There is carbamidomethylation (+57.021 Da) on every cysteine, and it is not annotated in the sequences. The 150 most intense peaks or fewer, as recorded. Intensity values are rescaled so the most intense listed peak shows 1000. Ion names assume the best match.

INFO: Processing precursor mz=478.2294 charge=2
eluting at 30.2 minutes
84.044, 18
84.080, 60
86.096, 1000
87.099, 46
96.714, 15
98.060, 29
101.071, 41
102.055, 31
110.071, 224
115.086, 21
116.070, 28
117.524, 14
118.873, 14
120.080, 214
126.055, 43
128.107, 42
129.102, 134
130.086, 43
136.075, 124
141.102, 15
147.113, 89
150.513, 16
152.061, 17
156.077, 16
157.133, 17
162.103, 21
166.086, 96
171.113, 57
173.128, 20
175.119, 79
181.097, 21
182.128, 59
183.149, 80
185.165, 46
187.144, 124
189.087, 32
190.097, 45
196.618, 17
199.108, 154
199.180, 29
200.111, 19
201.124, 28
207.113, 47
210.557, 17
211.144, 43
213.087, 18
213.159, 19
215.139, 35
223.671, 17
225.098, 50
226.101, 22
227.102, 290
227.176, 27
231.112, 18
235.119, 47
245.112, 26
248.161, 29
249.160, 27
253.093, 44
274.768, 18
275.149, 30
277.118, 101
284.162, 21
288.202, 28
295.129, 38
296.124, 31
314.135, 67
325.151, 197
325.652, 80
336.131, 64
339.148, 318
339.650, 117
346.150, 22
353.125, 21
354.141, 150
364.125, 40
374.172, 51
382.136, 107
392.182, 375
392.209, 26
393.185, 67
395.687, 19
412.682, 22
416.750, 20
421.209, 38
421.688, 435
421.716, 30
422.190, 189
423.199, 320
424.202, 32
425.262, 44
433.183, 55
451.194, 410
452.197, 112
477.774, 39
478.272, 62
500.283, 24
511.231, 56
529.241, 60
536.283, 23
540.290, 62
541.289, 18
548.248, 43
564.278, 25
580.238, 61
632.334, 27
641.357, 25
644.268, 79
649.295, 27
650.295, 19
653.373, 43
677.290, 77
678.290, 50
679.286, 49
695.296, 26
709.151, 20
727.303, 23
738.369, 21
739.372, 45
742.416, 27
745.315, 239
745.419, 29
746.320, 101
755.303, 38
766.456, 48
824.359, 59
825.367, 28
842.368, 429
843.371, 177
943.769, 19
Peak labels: imm E-H2O = 84.044, imm L/I = 86.096, imm L/I M+1 = 87.099, imm E = 102.055, imm H = 110.071, imm F = 120.080, y1 = 166.086, int. PT-CO = 171.113, int. PT-H2O = 181.097, a2 = 183.149, int. PT = 199.108, int. PT M+1 = 200.111, b2 = 211.144, int. DH-CO = 225.098, int. PE = 227.102, int. HP = 235.119, int. DH = 253.093, y2-H2O = 277.118, y2 = 295.129, int. PTD-H2O = 296.124, int. PTD = 314.135, int. TDH-H2O = 336.131, int. TDH = 354.141, y3-H2O = 374.172, y3 = 392.182, y3 M+1 = 393.185, b7++ = 395.687, y7-H2O++ = 412.682, y7++ = 421.688, y7++ M+1 = 422.190, int. PTDH = 451.194, int. PTDH M+1 = 452.197, y4-H2O = 511.231, y4 = 529.241, a5 = 536.283, int. PTDHP = 548.248, b5 = 564.278, y5 = 644.268, int. PTDHPE = 677.290, int. PTDHPE M+1 = 678.290, y6-H2O = 727.303, y6 = 745.315, y6 M+1 = 746.320, y7-H2O = 824.359, y7-H2O M+1 = 825.367, y7 = 842.368, y7 M+1 = 843.371
Matches:
#1 IPTDHPEF	99%
PTMs: none
Mass error: -0.5 ppm
Bond coverage: 7 of 7
From protein: succinate dehydrogenase (sdhA, A0A0S3UKA6)
Neutral mass: 954.444 Da
Specificity: one end was not made by the enzyme
Residues the ladder does not order: none

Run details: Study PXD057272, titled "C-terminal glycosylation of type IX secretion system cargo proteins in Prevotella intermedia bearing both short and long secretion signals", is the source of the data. Sample: Prevotella intermedia ATCC 25611 = DSM 20706. Sample conditions: strain: ATCC 25611; medium: brain-heart infusion and tryptic soy broth with hemin, vitamin K and cysteine; time: 24 h growth. The digest was prepared with trypsin. The instrument in this experiment was Orbitrap Fusion Lumos.